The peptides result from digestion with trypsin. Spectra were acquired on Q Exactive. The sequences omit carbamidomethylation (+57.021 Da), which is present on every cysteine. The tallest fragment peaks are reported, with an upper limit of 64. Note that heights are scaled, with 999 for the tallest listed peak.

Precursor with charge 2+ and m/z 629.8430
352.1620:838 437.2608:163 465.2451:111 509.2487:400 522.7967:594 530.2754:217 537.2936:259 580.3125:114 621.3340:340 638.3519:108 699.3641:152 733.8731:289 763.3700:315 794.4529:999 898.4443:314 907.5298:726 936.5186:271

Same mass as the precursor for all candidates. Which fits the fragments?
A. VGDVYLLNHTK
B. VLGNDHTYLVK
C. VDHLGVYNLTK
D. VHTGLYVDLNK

Candidate C, VDHLGVYNLTK. Matched b and y ions per candidate: 1 for A, 1 for B, 9 for C and 1 for D.

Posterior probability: 99%
Fragment assignments: 638.3519 is y5, 794.4529 is y7, 907.5298 is y8, 522.7967 is y9²⁺, 580.3125 is y10²⁺, 352.1620 is b3, 465.2451 is b4, 621.3340 is b6, 898.4443 is b8